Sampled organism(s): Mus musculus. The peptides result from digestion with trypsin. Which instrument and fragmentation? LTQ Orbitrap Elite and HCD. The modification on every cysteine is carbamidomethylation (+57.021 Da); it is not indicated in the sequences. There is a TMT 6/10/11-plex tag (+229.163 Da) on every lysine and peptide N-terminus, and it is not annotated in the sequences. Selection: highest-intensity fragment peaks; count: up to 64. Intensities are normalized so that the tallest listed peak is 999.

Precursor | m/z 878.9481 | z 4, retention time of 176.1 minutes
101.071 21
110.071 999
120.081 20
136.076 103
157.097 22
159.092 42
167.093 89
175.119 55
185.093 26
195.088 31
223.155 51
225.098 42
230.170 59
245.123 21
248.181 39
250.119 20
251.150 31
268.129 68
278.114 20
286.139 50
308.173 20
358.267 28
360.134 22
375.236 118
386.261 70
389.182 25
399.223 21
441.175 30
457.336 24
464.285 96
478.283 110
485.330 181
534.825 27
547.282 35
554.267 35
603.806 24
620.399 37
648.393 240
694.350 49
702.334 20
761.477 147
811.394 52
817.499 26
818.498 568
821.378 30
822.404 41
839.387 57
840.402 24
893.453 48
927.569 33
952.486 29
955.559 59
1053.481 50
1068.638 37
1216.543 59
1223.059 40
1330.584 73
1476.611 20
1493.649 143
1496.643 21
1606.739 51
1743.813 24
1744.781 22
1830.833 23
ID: GVVYLGHLPSTLSESHIYNYCAQFGDISR - 0.99
Modifications: only the fixed ones
Molecular formula: C155[13C]4H239N40[15N]O47S
Calculated mass: 3511.7397 Da
Explained intensity: 88%
Observed mass: 3511.763 Da
Stretches of unproven order: G1-V2, P9-E14, S15-H16, G25-D26, I27-S28
Assigned peaks: Q immonium 101.071, H immonium 110.071, F immonium 120.081, Y immonium 136.076, PS-CO internal 157.097, GH-CO internal 167.093, y1 175.119, PS internal 185.093, GH internal 195.088, HL-CO internal 223.155, SH internal 225.098, intact tag 230.170, y2-NH3 245.123, YN-CO internal 250.119, HL internal 251.150, PST-H2O internal 268.129, YN internal 278.114, PST internal 286.139, LGH internal 308.173, a2 358.267, CAQ internal 360.134, y3 375.236, b2 386.261, LPST internal 399.223, YNY internal 441.175, a3 457.336, b7(2+) 478.283, b3 485.330, b8(2+) 534.825, y5 547.282, a4 620.399, b4 648.393, y6 694.350, b5 761.477, b6 818.498, y7 822.404, y8 893.453, a7 927.569, b7 955.559, y9 1053.481, b8 1068.638, y10 1216.543, y21(2+) 1223.059, y11 1330.584, y12-NH3 1476.611, y12 1493.649, y13 1606.739, y15 1830.833